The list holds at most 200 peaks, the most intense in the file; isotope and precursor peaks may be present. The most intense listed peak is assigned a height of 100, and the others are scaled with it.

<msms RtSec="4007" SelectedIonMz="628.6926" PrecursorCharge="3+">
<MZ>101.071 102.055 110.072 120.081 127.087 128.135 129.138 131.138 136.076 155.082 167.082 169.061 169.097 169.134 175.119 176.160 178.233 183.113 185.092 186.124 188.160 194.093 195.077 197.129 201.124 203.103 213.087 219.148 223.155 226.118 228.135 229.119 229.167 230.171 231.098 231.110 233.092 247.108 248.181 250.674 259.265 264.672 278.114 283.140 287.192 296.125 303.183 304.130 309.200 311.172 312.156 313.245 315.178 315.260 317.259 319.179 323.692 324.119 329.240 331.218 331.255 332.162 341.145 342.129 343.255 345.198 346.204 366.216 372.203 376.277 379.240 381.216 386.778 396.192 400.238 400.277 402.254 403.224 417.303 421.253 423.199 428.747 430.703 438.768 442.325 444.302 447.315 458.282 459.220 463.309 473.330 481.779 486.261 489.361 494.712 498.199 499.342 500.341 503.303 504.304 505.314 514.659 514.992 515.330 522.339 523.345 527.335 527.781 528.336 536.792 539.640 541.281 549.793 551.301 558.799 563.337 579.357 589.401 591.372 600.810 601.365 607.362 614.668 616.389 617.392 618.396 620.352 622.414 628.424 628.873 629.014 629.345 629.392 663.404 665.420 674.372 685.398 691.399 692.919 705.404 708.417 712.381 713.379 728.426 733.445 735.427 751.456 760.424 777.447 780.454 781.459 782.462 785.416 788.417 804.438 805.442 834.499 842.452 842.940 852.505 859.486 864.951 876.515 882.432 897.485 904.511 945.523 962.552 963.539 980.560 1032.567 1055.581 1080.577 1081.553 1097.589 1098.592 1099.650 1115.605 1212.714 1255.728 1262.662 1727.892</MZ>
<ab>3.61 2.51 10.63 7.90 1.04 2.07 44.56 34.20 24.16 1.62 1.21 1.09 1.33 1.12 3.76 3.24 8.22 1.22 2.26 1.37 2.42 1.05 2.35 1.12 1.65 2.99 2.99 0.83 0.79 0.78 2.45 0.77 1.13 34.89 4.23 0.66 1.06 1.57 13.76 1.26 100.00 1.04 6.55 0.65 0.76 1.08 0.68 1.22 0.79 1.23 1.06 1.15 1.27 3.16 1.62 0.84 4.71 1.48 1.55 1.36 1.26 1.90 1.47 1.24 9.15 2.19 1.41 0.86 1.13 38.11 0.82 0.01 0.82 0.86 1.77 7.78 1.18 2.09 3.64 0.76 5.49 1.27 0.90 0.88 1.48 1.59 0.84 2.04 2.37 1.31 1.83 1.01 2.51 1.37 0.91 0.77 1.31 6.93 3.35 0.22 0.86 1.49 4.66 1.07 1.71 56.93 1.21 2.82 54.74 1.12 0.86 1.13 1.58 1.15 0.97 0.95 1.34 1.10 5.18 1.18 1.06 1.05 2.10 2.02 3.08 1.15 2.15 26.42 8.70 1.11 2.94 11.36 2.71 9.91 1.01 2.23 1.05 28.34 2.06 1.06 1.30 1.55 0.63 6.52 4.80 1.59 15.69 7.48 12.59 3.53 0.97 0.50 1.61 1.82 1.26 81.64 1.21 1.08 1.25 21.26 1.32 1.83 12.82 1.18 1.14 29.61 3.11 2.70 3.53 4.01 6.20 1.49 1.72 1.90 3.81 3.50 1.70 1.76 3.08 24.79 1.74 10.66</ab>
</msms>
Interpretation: [TMT6plex]-IGQYNVQTEVFK[TMT6plex]
Reliability: high
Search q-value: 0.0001
Measured neutral mass: 1883.056 Da
Assignments: 101.071 Imm-Q, 102.055 Imm-E, 120.081 Imm-F, 128.135 reporter, 129.138 reporter, 131.138 reporter, 136.076 Imm-Y, 201.124 EV-CO internal, 203.103 TE-CO internal, 213.087 TE-H2O internal, 228.135 VQ internal, 229.119 EV internal, 230.171 cleaved tag, 231.098 TE internal, 278.114 YN internal, 315.260 a1, 343.255 b1, 376.277 y1, 400.277 b2, 481.779 y6-H2O++, 500.341 a3, 523.345 y2, 528.336 b3, 622.414 y3, 663.404 a4, 674.372 b4-NH3, 691.399 b4, 733.445 y4-H2O, 751.456 y4, 777.447 a5, 788.417 b5-NH3, 805.442 b5, 834.499 y5-H2O, 852.505 y5, 876.515 a6, 904.511 b6, 962.552 y6-H2O, 963.539 y6-NH3, 980.560 y6, 1032.567 b7, 1115.605 b8-H2O, 1262.662 b9

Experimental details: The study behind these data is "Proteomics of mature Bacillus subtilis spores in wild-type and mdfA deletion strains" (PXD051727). Species sampled: Bacillus subtilis PY79. Sample conditions: strain: PY79; material: mature spores; extract: high pH reversed-phase peptide fraction; fraction: 5. For digestion, trypsin was used. Spectrometer: Orbitrap Fusion.